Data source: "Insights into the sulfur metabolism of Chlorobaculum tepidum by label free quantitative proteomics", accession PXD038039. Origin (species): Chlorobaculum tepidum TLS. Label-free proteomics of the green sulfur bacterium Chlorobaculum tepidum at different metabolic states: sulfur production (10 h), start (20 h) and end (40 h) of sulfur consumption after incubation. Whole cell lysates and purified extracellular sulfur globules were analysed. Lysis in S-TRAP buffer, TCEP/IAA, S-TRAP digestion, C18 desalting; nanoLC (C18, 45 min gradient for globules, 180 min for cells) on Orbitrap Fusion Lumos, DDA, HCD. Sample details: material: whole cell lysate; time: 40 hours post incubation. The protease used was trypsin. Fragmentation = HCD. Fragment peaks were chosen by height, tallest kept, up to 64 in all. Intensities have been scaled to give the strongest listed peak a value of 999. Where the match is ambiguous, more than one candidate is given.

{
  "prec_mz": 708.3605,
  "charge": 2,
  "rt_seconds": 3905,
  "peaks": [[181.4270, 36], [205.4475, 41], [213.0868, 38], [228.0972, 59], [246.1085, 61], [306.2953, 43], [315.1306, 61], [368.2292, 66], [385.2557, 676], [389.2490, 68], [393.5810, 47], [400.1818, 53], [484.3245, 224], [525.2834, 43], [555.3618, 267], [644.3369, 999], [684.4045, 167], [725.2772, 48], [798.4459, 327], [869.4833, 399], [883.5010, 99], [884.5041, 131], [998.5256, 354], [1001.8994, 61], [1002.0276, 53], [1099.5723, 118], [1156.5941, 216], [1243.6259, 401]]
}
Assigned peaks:
385.2557 y3
1243.6259 y12
869.4833 y8
998.5256 y9
798.4459 y7
555.3618 y5
484.3245 y4
1156.5941 y11
684.4045 y6
1099.5723 y10
368.2292 y3-NH3
246.1085 int SGT
315.1306 int EAN
228.0972 int SGT-H2O
400.1818 b5-H2O
Best hit: TASGTEANEAVPLR (99%)
PTMs: none | Formula: C58H98N18O23 | Mass error: +0.9 ppm | Bond coverage: 10 of 13 | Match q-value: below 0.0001 | Source protein: Fe/B12 periplasmic-binding domain-containing protein (CT0413, Q8KFB4) | Order not fixed by the main ion series: T1-A2, P12-R14